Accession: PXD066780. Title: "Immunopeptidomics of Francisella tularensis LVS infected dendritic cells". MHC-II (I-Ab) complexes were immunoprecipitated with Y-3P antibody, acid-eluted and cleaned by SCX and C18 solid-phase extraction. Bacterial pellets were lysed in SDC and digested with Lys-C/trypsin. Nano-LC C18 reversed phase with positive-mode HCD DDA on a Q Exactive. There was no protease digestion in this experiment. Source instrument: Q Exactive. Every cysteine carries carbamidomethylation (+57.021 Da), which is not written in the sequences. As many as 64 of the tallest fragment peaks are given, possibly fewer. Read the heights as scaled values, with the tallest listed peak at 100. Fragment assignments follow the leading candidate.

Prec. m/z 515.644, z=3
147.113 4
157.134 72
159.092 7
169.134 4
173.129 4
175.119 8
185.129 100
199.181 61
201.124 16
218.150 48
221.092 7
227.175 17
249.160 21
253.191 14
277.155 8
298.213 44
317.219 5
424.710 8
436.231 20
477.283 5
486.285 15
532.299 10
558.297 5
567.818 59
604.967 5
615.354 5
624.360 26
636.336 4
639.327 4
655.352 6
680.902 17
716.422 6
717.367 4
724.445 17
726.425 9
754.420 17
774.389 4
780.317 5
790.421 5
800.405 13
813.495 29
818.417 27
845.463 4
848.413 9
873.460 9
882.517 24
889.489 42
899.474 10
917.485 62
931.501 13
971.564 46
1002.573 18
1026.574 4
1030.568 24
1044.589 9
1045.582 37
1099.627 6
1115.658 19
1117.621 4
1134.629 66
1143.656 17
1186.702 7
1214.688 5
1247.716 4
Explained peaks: 185.13 [b2], 157.13 [a2], 1134.63 [y11], 199.18 [LI-CO internal], 567.82 [y11 2+], 218.15 [y2], 971.56 [y10], 298.21 [b3], 813.50 [y8], 624.36 [y12 2+], 249.16 [IY-CO internal], 227.18 [LI internal], 680.90 [y13 2+], 201.12 [y2-NH3], 486.29 [y10 2+], 277.16 [IY internal], 221.09 [YG internal], 716.42 [y14 2+], 317.22 [y3], 477.28 [y10-H2O 2+], 615.35 [y12-H2O 2+], 1247.72 [y12]
Peptide matches:
1) LALIYGTPRAATVKA | almost certain
Formula: C71H121N19O19 | Theoretical neutral mass: 1543.9086 Da | Share of listed intensity explained: 56% | Bonds covered: 8 of 14 | Precursor neutral mass: 1543.910 Da